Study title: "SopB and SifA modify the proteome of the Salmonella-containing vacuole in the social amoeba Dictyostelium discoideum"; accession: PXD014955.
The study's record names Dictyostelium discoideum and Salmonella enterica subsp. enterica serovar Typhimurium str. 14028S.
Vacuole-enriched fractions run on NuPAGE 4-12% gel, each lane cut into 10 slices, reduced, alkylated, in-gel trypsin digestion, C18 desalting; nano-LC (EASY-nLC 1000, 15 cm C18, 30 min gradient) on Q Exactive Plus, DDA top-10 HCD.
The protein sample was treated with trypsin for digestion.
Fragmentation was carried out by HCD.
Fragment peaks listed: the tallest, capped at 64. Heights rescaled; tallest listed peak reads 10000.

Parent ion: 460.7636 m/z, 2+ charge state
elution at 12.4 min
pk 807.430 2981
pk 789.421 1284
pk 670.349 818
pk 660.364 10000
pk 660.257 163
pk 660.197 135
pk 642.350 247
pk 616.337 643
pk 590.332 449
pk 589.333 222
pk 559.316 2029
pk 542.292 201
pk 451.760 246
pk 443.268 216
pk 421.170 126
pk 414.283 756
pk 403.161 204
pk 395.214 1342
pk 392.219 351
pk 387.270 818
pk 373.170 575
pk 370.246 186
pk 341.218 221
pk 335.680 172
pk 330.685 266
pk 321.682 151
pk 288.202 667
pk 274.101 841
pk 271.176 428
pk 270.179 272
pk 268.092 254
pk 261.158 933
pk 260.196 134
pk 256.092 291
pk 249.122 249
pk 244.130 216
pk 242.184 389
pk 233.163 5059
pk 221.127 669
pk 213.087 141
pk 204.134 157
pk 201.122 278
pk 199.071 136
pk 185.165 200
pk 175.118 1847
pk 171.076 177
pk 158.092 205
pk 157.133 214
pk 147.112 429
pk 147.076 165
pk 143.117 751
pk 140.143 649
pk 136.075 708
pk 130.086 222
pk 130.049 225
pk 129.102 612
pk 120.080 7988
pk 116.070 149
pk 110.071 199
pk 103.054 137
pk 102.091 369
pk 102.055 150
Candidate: LFTD[Carbamidomethyl]VLR 90%
PTMs: carbamidomethylation on D4
Mass error: -0.1 ppm
Precursor neutral mass: 919.513 Da
Residues the ladder does not order: none
Peak assignments:
m/z 120.080: F immonium
m/z 158.092: y_1-NH3
m/z 175.118: y_1
m/z 221.127: FT-CO internal
m/z 233.163: a_2
m/z 249.122: FT internal
m/z 256.092: TD[Carbamidomethyl]-H2O internal
m/z 261.158: b_2
m/z 271.176: y_2-NH3
m/z 274.101: TD[Carbamidomethyl] internal
m/z 288.202: y_2
m/z 321.682: y_5-H2O^2
m/z 330.685: y_5^2
m/z 370.246: y_3-NH3
m/z 373.170: TD[Carbamidomethyl]V internal
m/z 387.270: y_3
m/z 395.214: y_6-H2O^2
m/z 403.161: FTD[Carbamidomethyl]-H2O internal
m/z 421.170: FTD[Carbamidomethyl] internal
m/z 451.760: p-H2O^2
m/z 542.292: y_4-NH3
m/z 559.316: y_4
m/z 642.350: y_5-H2O
m/z 660.364: y_5
m/z 789.421: y_6-H2O
m/z 807.430: y_6